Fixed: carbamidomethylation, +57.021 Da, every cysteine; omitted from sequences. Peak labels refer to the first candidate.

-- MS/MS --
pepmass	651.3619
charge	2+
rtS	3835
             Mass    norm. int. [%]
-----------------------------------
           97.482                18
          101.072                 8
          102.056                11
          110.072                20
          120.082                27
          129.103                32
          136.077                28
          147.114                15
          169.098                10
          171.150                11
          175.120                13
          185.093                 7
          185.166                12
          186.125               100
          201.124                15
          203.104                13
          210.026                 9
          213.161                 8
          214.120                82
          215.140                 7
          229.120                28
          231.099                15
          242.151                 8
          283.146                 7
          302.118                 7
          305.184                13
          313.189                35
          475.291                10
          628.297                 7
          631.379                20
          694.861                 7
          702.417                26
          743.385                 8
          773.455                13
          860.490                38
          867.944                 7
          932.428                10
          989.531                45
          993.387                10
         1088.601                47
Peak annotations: 147.114: y1, 305.184: y3, 475.291: y5, 631.379: y7, 702.417: y8, 773.455: y9, 860.490: y10, 989.531: y11, 1088.601: y12, 214.120: b2, 313.189: b3, 129.103: y1-H2O, 201.124: y2-NH3, 186.125: a2, 229.120: int VE, 102.056: E immonium
What it could be: {"NVVESAAGVVASAK": "99%"}
Molecular formula: C55H96N16O20
Error: +8.1 ppm
Cleavages seen: 9 of 13
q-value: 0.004
Precursor neutral mass: 1300.709 Da
Residues whose order the peaks leave open: N1-V2, G8-V9, V10-A11, S12-A13

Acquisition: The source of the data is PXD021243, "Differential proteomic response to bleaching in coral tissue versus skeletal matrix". The study compares how the proteome of coral tissue and skeletal matrix of Montipora capitata responds to thermal bleaching. Colonies were split into clonal halves kept at ambient (about 25 °C) or raised (about 30 °C) temperature. The runs deposited here are skeletal matrix samples from non-bleached corals. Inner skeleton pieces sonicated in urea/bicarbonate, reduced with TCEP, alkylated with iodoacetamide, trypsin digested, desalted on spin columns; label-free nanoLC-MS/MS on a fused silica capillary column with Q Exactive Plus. Experimental condition: organism: Montipora capitata; material: skeletal matrix; treatment: non-bleached. Digestion was done with trypsin. Fragmentation was carried out by HCD.